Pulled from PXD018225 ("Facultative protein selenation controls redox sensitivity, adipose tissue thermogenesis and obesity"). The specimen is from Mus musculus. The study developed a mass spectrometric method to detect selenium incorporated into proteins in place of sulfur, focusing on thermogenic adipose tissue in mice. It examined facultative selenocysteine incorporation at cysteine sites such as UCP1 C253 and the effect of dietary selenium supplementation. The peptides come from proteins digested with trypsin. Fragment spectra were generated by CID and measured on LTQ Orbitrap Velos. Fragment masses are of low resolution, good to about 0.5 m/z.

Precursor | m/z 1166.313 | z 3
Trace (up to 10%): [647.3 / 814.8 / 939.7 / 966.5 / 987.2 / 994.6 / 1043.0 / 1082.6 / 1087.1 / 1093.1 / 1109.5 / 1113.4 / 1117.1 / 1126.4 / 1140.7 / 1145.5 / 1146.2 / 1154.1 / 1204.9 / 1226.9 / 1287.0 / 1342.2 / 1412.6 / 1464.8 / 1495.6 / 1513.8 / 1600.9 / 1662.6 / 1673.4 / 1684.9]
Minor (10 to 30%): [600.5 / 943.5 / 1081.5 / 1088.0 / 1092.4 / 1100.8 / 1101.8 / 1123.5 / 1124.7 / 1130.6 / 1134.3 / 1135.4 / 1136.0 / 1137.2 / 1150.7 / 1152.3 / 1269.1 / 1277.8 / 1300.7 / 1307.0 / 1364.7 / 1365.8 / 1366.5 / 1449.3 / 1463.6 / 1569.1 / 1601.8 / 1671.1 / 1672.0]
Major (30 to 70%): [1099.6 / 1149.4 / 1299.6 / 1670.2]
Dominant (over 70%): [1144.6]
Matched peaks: [(1043.0, "y13^2"), (1099.6, "y14^2"), (1277.8, "y17^2"), (1342.2, "y18^2"), (1449.3, "y20^2"), (600.5, "b3"), (943.5, "b6"), (1299.6, "b9"), (1412.6, "b10"), (1569.1, "y22-H2O^2"), (1684.9, "b13-NH3"), (1300.7, "b9 isotope")]
Candidate: [+229.1629]-IQEITEQLDITTSEYEK[+229.1629]EK[+229.1629]LNER
Match confidence: 0.90
Close rivals: n/a
PTMs: a TMT 6/10/11-plex tag on the N-terminus, a TMT 6/10/11-plex tag on K17 and a TMT 6/10/11-plex tag on K19; Monoisotopic mass: 3495.8917 Da; Intensity explained: 20%; Bond coverage: 5 of 22; Organism: Mus musculus; Stretches of unproven order: I1-E3, I4-T5, Q7-D9, T11-R23